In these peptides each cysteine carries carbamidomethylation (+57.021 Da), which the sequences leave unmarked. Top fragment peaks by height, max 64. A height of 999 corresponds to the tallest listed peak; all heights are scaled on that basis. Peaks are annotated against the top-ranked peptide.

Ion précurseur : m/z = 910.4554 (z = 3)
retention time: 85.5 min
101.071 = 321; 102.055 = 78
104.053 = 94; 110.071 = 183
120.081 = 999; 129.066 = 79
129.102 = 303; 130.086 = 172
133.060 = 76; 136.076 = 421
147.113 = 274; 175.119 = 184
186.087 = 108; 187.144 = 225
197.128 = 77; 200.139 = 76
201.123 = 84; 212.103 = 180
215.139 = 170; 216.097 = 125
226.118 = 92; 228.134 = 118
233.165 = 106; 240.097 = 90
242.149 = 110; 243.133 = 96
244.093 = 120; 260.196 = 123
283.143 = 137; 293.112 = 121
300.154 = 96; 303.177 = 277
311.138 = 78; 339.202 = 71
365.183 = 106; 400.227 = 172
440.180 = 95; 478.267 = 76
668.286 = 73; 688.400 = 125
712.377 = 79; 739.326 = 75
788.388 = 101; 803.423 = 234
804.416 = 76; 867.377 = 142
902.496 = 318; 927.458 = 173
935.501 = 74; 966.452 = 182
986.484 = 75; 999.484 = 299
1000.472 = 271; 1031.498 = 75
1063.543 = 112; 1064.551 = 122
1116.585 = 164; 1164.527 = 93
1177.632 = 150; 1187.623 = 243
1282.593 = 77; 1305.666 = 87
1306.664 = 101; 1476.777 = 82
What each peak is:
147.113: y(1)
260.196: y(2)
688.400: y(6)
803.423: y(7)
902.496: y(8)
1116.585: y(10)
1187.623: y(11)
668.286: b(7)
739.326: b(8)
867.377: b(9)
966.452: b(10)
1282.593: b(13)
129.102: y(1)-H2O
130.086: y(1)-NH3
1305.666: y(25)-H2O++
228.134: a(3)
300.154: IAD internal
101.071: immonium Q
102.055: immonium E
120.081: immonium F
Call: TGPPGEEAQVTSQFIADVVDNSQVIK
Reliability: fairly high
Precursor mass error: -4.1 ppm
Protein's organism: Mus musculus

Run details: The biological material was derived from Mus musculus. The sample: strain: Fh1-/- clone 1 cell line; material: cells; genotype: Fh1 knockout; time: 48 hours culture; extract: RIME immunoprecipitation, on-bead tryptic digest. The proteins were cleaved with trypsin. Peptides were fragmented with HCD and the spectra were recorded on Q Exactive HF.